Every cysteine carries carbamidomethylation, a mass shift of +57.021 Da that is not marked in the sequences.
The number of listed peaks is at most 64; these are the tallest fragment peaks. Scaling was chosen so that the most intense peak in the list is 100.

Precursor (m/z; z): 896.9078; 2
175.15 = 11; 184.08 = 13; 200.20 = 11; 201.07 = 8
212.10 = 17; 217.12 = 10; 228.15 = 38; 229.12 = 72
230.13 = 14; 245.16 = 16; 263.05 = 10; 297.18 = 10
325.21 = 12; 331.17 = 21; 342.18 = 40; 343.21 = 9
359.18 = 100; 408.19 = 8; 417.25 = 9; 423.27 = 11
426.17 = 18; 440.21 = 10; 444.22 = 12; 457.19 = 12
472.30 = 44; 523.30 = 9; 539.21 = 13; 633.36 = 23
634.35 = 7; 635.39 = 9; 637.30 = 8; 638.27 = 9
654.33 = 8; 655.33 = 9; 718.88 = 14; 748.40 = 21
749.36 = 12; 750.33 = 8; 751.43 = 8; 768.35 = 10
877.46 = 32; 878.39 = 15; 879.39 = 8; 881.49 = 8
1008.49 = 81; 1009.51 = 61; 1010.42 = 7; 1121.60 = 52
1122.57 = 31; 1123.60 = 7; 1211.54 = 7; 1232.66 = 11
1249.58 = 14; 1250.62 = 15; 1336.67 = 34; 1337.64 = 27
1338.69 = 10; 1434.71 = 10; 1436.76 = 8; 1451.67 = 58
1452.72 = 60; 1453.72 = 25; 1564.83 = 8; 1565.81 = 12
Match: NNIDSQIMEDSELER [99%]
PTMs: none
Chemical formula: C71H117N21O31S
Calculated mass: 1791.7945 Da
Mass error: +3.6 ppm
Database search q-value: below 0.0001
Protein's organism: Nitrosopumilus maritimus
Fragment matches: 175.15 is y1; 212.10 is b2-17; 229.12 is b2; 325.21 is b3-17; 342.18 is b3; 417.25 is y3; 440.21 is b4-17; 457.19 is b4; 633.36 is y5; 634.35 is y5 isotope; 654.33 is b6-18; 655.33 is b6-17; 748.40 is y6; 749.36 is y6 isotope; 768.35 is b7-17; 877.46 is y7; 878.39 is y7 isotope; 1008.49 is y8; 1009.51 is y8 isotope; 1121.60 is y9; 1122.57 is y9 isotope; 1232.66 is y10-17; 1249.58 is y10; 1336.67 is y11; 1337.64 is y11 isotope; 1434.71 is y12-17; 1451.67 is y12; 1452.72 is y12 isotope; 1564.83 is y13

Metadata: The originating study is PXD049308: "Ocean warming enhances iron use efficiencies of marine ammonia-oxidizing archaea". Organism of origin: Nitrosopumilus maritimus SCM1. Sample conditions: strain: SCM1; material: whole cells; medium: trace metal clean medium with 1 mM ammonia. enzyme=trypsin. The peptides were measured on Orbitrap Fusion. Low-resolution MS/MS; allow 0.5 m/z on fragment masses.